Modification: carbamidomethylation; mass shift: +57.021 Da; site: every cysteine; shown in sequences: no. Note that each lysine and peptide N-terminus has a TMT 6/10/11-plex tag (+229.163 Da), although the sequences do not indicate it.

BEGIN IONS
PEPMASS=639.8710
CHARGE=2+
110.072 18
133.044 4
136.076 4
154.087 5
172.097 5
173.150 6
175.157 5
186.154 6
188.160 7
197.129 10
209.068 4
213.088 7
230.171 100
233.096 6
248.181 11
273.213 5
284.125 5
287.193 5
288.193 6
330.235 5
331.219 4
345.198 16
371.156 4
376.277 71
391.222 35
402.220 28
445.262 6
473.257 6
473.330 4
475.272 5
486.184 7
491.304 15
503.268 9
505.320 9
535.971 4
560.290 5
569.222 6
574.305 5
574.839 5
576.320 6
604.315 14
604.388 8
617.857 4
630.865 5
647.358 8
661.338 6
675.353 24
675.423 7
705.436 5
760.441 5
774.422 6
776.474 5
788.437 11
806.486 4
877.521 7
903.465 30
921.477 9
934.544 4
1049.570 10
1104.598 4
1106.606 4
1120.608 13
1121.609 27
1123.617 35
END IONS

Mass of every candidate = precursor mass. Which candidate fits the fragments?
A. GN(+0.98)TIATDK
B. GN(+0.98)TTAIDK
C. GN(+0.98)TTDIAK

B.

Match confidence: 0.99
Annotated peaks: 376.277: y1; 491.304: y2; 604.388: y3; 675.423: y4; 776.474: y5; 877.521: y6; 287.193: b1; 402.220: b2; 503.268: b3; 604.315: b4; 675.353: b5; 788.437: b6; 903.465: b7; 475.272: a3; 576.320: a4; 647.358: a5; 760.441: a6; 630.865: parent-H2O++; 230.171: intact tag